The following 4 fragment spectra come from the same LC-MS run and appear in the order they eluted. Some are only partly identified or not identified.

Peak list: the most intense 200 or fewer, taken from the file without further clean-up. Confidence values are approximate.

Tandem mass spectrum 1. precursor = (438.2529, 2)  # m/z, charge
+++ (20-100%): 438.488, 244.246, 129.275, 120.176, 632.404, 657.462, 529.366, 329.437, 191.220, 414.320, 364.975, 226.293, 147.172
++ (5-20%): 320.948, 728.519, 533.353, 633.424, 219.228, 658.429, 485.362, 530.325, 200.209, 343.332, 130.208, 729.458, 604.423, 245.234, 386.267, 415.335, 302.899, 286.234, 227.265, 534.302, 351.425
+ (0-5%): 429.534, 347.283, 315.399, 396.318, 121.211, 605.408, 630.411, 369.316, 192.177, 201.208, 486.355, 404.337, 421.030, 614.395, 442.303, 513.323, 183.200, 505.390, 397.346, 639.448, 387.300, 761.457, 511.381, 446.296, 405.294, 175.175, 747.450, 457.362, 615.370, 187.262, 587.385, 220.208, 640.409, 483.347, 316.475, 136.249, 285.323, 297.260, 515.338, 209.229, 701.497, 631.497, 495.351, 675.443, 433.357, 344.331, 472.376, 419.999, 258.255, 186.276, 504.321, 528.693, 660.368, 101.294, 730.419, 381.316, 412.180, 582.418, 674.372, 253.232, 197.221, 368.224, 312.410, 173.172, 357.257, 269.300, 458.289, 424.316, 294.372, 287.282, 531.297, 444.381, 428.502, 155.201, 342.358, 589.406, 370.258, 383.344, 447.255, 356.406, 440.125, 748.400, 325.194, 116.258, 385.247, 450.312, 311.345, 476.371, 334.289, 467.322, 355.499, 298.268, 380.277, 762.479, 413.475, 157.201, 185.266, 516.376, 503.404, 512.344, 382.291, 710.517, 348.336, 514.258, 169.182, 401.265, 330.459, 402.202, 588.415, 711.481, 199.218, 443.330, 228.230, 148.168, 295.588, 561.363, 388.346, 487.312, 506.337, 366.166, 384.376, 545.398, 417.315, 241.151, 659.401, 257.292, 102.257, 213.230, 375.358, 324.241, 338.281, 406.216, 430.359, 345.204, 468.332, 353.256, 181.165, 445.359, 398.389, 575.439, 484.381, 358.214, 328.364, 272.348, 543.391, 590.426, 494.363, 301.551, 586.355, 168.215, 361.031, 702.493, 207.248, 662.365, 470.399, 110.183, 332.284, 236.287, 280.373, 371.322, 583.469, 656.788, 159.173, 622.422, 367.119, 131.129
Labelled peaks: none made
Interpretation: FAKGEVPK (60%)

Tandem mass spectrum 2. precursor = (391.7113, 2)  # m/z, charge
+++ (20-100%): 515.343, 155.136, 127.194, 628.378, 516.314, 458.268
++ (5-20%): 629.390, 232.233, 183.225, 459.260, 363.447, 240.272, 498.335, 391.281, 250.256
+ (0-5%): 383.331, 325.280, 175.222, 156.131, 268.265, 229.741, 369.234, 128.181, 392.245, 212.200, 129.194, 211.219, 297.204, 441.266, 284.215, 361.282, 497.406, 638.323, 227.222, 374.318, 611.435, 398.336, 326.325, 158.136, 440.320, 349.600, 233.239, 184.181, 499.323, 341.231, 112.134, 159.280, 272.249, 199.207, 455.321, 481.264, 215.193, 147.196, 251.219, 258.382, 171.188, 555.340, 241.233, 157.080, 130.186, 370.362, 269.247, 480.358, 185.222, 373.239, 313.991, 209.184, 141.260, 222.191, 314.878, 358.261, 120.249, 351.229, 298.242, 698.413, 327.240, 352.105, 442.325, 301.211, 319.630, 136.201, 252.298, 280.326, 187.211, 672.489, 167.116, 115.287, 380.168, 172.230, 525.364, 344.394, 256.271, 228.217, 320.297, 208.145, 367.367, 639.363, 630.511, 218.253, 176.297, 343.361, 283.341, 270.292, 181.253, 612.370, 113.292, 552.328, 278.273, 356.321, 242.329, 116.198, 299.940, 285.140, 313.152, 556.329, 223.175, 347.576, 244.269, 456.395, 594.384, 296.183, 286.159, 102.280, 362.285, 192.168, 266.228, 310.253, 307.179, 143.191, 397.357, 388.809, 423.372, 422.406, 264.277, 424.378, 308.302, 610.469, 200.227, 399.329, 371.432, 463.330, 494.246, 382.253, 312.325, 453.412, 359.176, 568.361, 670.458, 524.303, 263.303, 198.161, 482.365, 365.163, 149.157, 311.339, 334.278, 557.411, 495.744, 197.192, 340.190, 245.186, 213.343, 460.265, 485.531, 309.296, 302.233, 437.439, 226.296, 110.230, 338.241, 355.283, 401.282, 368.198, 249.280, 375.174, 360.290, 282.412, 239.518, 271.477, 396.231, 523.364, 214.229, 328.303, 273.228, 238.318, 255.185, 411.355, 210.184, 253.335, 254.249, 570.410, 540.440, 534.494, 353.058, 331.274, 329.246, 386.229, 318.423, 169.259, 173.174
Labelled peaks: b4-H2O (307.179)
Interpretation: GPIGPEGR (60%)

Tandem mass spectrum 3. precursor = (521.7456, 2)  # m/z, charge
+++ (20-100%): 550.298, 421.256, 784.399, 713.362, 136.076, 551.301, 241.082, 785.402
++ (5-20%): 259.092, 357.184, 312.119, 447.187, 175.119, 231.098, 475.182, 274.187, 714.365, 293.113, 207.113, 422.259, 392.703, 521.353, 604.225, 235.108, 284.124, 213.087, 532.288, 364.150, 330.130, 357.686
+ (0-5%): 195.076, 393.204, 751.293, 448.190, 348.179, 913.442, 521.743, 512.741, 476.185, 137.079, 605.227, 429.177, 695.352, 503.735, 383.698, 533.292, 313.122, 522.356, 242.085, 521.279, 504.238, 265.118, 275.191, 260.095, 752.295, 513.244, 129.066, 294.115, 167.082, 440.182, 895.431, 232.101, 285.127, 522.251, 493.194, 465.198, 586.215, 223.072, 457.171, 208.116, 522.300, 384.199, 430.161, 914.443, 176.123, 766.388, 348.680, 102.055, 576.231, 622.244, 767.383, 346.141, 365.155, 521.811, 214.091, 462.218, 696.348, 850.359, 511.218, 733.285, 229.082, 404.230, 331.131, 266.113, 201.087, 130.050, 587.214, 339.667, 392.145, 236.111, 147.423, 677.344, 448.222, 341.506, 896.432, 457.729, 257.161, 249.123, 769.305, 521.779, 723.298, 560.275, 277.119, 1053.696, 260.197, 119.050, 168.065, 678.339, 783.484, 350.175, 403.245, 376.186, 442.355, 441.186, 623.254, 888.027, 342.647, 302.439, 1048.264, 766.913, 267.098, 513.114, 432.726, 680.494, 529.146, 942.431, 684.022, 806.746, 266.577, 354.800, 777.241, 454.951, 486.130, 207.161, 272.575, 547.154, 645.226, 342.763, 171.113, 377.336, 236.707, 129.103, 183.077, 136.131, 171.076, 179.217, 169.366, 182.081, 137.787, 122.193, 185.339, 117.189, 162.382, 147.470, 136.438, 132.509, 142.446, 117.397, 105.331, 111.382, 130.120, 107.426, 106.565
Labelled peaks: y1 (175.119), y2 (274.187), y3 (421.256), y4 (550.298), y5 (713.362), y5(2+) (357.184), y6 (784.399), y6(2+) (392.703), y7 (913.442), b2 (259.092), b3 (330.130), b4 (493.194), b6 (769.305), y2-NH3 (257.161), y3-H2O (403.245), y3-NH3 (404.230), y4-H2O (532.288), y5-H2O (695.352), y5-H2O(2+) (348.179), y6-H2O (766.388), y6-H2O(2+) (383.698), y7-H2O (895.431), y7-H2O(2+) (448.222), b2-H2O (241.082), b3-H2O (312.119), b4-H2O (475.182), b5-H2O (604.225), b6-H2O (751.293), b7-H2O (850.359), a1 (102.055), a2 (231.098), a4 (465.198), prec-H2O(2+) (512.741), prec(2+) (521.743), int. EA-H2O (183.077), int. EA (201.087), int. AY-CO (207.113), int. AY (235.108), int. EF-CO (249.123), int. YE-CO (265.118), int. EF (277.119), int. YE (293.113), int. EAY-H2O (346.141), int. EAY (364.150), int. EFV (376.186), int. YEF (440.182), int. AYEF (511.218), imm Y (136.076), imm Y+i (137.079), y1+i (176.123), int. AY-CO+i (208.116), a2+i (232.101), int. AY+i (236.111), b2-H2O+i (242.085), b2+i (260.095), y2+i (275.191), int. YE+i (294.115), b3-H2O+i (313.122), b3+i (331.131), y5-H2O(2+)+i (348.680), y5(2+)+i (357.686), int. EAY+i (365.155), y6-H2O(2+)+i (384.199), y6(2+)+i (393.204), y3+i (422.259), int. YEF+i (441.186), b4-H2O+i (476.185), prec-H2O(2+)+i (513.244), y4-H2O+i (533.292), y4+i (551.301), b5-H2O+i (605.227), y5+i (714.365), b6-H2O+i (752.295), y6+i (785.402), y7-H2O+i (896.432), y7+i (914.443)
Interpretation: EEAYEFVR (99%)
Chemical formula: C47H67N11O16; Precursor mass error: -0.1 ppm; Share of listed intensity explained: 89%; Stretches of unproven order: none

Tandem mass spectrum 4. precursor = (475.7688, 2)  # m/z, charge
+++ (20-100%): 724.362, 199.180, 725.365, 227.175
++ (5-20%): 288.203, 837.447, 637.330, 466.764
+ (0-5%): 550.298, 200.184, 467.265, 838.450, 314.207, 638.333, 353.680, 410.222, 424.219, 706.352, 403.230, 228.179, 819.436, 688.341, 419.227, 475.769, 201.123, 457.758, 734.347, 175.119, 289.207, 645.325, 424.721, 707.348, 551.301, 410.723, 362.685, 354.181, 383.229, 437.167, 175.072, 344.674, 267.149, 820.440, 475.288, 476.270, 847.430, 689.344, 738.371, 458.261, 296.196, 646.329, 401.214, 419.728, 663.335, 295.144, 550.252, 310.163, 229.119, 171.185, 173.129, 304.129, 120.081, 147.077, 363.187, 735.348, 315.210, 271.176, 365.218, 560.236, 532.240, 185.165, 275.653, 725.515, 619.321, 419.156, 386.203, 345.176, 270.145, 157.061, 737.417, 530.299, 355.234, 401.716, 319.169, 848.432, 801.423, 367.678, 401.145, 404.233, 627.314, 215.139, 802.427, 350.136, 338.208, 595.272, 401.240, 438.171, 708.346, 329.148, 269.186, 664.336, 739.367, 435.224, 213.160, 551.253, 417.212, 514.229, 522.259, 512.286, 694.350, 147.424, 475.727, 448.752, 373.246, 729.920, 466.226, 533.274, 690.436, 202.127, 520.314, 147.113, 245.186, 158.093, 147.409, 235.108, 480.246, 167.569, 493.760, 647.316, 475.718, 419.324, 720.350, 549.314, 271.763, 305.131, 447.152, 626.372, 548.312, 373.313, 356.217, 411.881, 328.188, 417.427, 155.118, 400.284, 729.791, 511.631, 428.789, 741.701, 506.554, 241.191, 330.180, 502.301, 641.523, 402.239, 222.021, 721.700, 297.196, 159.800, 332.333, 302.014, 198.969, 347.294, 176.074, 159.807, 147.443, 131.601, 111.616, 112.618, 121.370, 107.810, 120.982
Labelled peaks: y1 (175.119), y2 (288.203), y3 (403.230), y4 (550.298), y4(2+) (275.653), y5 (637.330), y5(2+) (319.169), y6 (724.362), y6(2+) (362.685), y7 (837.447), y7(2+) (419.227), b2 (227.175), b3 (314.207), b4 (401.240), b5 (548.312), b6 (663.335), y1-NH3 (158.093), y2-NH3 (271.176), y3-NH3 (386.203), y4-NH3 (533.274), y5-H2O (619.321), y5-H2O(2+) (310.163), y6-H2O (706.352), y6-H2O(2+) (353.680), y7-H2O (819.436), y7-H2O(2+) (410.222), b3-H2O (296.196), b4-H2O (383.229), b5-H2O (530.299), b6-H2O (645.325), a2 (199.180), a4 (373.246), a5 (520.314), prec-H2O(2+) (466.764), prec(2+) (475.769), int. SS-CO (147.077), int. SS-H2O (157.061), int. LS-CO (173.129), int. SS (175.072), int. LS (201.123), int. DL (229.119), int. SF (235.108), int. SFD (350.136), int. LSSF (435.224), int. SSFD (437.167), imm F (120.081), int. SS+i (176.074), a2+i (200.184), int. LS+i (202.127), b2+i (228.179), y2+i (289.207), b3-H2O+i (297.196), b3+i (315.210), y6-H2O(2+)+i (354.181), y6(2+)+i (363.187), y3+i (404.233), y7-H2O(2+)+i (410.723), y7(2+)+i (419.728), int. SSFD+i (438.171), prec-H2O(2+)+i (467.265), prec(2+)+i (476.270), y4+i (551.301), y5+i (638.333), b6-H2O+i (646.329), b6+i (664.336), y6+i (725.365), y7-H2O+i (820.440), y7+i (838.450)
Interpretation: LLSSFDLR (99%)
Chemical formula: C43H71N11O13; Precursor mass error: -0.2 ppm; Share of listed intensity explained: 94%; Stretches of unproven order: none

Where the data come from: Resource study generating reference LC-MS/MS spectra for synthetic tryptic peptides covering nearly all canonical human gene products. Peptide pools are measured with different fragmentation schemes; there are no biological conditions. Experimental condition: run type: standard. For these spectra the fragmentation method was HCD. No biological sample was used; the peptides were synthesised.